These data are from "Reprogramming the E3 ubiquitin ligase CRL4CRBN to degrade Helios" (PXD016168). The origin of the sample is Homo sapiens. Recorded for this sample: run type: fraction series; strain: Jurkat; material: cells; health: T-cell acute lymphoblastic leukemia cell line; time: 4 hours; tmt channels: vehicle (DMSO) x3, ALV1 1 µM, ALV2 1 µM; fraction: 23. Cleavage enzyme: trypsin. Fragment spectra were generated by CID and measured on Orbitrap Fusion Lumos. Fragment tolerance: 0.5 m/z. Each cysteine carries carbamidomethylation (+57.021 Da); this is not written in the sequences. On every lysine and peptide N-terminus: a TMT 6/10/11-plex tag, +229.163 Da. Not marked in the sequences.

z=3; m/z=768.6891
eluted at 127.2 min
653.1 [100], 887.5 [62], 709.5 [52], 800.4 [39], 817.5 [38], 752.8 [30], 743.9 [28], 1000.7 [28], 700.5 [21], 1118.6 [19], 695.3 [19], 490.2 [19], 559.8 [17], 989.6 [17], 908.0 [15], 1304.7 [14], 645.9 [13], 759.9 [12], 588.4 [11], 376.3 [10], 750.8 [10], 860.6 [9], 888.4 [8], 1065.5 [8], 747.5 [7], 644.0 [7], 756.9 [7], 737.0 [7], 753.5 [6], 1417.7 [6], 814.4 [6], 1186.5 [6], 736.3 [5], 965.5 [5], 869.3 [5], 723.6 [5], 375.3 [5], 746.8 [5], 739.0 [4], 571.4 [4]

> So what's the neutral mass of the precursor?
Take the m/z, subtract 1.00728, multiply what remains by 3, and you get 2303.045 Da.

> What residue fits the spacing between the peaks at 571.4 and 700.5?
Delta = 129.1; match: glutamate (E) (residue mass 129.0).

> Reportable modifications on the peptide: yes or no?
No modification to report.

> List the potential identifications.
VELECEEGELSFYDAER
Confidence in the match: 0.99

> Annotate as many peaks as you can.
- 375.3: y3
- 490.2: y4
- 559.8: b7(2+)
- 571.4: b3
- 588.4: b8(2+)
- 644.0: b9-18(2+)
- 653.1: b9(2+)
- 700.5: b4
- 709.5: b10(2+)
- 743.9: b11-18(2+)
- 752.8: b11(2+)
- 800.4: y6
- 817.5: b12-18(2+)
- 860.6: b5
- 887.5: y7
- 888.4: y7 M+1
- 908.0: b13(2+)
- 965.5: b14(2+)
- 989.6: b6
- 1000.7: y8
- 1065.5: b16(2+)
- 1118.6: b7
- 1186.5: y10
- 1304.7: b9
- 1417.7: b10

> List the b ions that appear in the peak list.
b3, b4, b5, b6, b7, b8, b9, b10, b11, b13, b14 and b16.

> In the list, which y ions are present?
y3, y4, y6, y7, y8 and y10.

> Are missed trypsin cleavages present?
No missed sites.